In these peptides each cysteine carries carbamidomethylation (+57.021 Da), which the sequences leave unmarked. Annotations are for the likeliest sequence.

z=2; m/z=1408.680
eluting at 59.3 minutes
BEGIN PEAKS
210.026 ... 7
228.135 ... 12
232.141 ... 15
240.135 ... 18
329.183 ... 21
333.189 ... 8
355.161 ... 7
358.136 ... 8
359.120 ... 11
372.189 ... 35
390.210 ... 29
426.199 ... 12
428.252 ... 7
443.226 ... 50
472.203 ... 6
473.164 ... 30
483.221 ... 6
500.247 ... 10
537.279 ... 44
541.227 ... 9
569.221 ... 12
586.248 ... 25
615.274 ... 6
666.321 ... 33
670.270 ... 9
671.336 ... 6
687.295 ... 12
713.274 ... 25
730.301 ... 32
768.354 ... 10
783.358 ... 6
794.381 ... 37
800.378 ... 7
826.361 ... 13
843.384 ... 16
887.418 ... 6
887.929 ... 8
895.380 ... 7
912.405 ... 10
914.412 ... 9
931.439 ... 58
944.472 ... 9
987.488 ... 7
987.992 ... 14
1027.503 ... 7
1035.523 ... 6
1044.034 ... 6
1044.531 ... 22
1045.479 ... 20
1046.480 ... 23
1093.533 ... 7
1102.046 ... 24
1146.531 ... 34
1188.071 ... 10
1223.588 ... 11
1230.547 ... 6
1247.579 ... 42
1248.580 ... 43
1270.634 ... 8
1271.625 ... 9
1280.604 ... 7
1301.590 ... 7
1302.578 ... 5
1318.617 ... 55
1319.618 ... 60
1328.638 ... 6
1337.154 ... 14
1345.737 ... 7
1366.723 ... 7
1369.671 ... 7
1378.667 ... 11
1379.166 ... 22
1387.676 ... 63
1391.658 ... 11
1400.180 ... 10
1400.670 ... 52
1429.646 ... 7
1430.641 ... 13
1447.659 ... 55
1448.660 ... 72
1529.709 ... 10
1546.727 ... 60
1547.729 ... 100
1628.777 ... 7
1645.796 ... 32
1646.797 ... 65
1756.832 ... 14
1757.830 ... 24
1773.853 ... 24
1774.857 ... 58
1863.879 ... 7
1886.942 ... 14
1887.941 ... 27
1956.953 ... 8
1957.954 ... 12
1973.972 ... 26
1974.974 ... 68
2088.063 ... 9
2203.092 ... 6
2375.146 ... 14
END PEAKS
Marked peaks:
228.135: int(LN)
232.141: y2
240.135: b2-H2O
329.183: int(SLQ)
333.189: y3
355.161: b3-NH3
358.136: int(NAGD)
359.120: int(AGDD)
372.189: b3
390.210: y4
426.199: b4-NH3
428.252: int(SLQV)
443.226: b4
483.221: b5-NH3
500.247: b5
537.279: y5
615.274: b6
666.321: y6
713.274: b7-NH3
730.301: b7
794.381: y7
826.361: b8-NH3
843.384: b8
912.405: b9-H2O
914.412: y8-NH3
931.439: y8
987.488: y18²⁺
987.992: y18²⁺ isotope
1035.523: y19-NH3²⁺
1044.034: y19²⁺
1045.479: y9
1046.480: y9 isotope
1146.531: y10
1230.547: y11-NH3
1247.579: y11
1248.580: y11 isotope
1270.634: b12
1301.590: y12-NH3
1318.617: y12
1319.618: y12 isotope
1429.646: y13-H2O
1430.641: y13-NH3
1447.659: y13
1448.660: y13 isotope
1529.709: y14-NH3
1546.727: y14
1547.729: y14 isotope
1628.777: y15-NH3
1645.796: y15
1756.832: y16-NH3
1757.830: y16-NH3 isotope
1773.853: y16
1886.942: y17
1887.941: y17 isotope
1956.953: y18-NH3
1957.954: y18-NH3 isotope
1973.972: y18
Best match: [+43.0058]-TLNAGDDISLQVVEATTNHQEFGTGR, 0.85
Bonds covered: 22 of 25
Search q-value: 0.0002
Measured neutral mass: 2815.345 Da
Stretches of unproven order: T1-N3, G25-R26

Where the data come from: Origin (species): Candidatus Nitrospira inopinata. Proteolysis was carried out with trypsin. Fragmentation: HCD; instrument: Q Exactive HF.